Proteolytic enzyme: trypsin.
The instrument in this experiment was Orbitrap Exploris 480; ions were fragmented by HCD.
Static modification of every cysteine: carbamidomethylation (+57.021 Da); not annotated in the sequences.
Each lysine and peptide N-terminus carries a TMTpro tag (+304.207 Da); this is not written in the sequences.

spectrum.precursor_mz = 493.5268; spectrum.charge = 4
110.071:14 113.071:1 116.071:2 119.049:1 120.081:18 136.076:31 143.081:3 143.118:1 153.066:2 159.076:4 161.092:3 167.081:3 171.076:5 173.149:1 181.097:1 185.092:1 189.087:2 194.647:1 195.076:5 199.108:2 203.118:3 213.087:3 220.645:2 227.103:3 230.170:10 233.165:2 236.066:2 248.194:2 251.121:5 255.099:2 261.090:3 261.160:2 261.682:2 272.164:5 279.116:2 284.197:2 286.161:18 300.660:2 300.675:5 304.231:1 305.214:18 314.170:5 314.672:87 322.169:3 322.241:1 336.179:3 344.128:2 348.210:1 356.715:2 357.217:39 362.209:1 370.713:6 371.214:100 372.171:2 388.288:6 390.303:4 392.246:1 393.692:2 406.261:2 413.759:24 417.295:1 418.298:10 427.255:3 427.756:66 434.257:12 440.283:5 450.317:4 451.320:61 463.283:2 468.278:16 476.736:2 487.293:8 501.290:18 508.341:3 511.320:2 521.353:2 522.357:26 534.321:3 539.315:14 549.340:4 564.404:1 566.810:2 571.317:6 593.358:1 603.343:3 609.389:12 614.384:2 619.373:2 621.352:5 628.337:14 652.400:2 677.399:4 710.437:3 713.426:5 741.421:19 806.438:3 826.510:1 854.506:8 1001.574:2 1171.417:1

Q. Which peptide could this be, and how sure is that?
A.
1. EHGLIFMETSAK [very high, 99%]

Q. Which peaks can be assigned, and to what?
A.
ion	m/z
b4++	371.21
b3++	314.67
b5++	427.76
y1	451.32
y2	522.36
b4	741.42
b6++	501.29
imm. F	120.08
b2++	286.16
intact tag	305.21
b3	628.34
imm. H	110.07
y3	609.39
b1	434.26
b5	854.51
b2	571.32
int(TS-H2O)	171.08
int(FM-CO)	251.12
a4	713.43
int(SA)	159.08
int(TS-CO)	161.09
int(ME)	261.09
y4	710.44
int(TS)	189.09
b6	1001.57
y2++	261.68
int(IF-CO)	233.17
a1	406.26
int(IF)	261.16
int(FM)	279.12
int(GLI)	284.20
b7++	566.81
a5	826.51
b4-H2O++	362.21